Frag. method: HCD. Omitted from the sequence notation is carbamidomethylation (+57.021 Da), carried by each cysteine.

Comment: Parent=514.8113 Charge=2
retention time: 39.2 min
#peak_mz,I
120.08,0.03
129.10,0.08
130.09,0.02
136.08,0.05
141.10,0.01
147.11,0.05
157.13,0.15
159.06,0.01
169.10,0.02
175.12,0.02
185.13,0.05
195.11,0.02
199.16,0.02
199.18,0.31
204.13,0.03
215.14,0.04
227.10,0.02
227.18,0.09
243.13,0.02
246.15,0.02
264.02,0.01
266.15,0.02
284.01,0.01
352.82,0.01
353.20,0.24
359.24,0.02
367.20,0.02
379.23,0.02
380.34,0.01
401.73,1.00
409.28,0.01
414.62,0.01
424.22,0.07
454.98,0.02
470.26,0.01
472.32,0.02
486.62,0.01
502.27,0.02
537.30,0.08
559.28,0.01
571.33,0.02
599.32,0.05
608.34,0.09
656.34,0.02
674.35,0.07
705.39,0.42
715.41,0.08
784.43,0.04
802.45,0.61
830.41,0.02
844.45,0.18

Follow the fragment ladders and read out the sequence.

At charge 2+, a precursor m/z of 514.8113 gives a neutral mass of 1027.608 Da.

y ions read from the C-terminal end; the starting point is water plus a proton (19.018):
y1 147.11: +128.09 = K
y2 204.13: +57.02 = G
y3 367.20: +163.07 = Y
y4 424.22: +57.02 = G
y5 537.30: +113.08 = L/I
y6 608.34: +71.04 = A
y7 705.39: +97.05 = P
y8 802.45: +97.06 = P
From the final y ion to the full peptide (MH+): 226.17 = perhaps L/I + L/I

What the steps support is {226.17}PPALGYGK; they leave the rest open. Read L as L or I.

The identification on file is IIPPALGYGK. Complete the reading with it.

Gap 226.17 -> II (226.168)
Its calculated mass is 1027.607 Da, and the precursor gives 1027.608.

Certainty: 0.99
Labelled peaks:
y1-H2O: 129.10
y1-NH3: 130.09
Imm-Y: 136.08
int PA-CO: 141.10
y1: 147.11
int AL-CO: 157.13
int PA: 169.10
int AL: 185.13
int PP: 195.11
a2: 199.18
y2: 204.13
b2: 227.18
int PPA: 266.15
y7^2+: 353.20
y3: 367.20
int IPPA: 379.23
y8^2+: 401.73
y4: 424.22
int PALGY: 502.27
y5: 537.30
int PALGYG: 559.28
int PPALGY: 599.32
y6: 608.34
y7: 705.39
y8: 802.45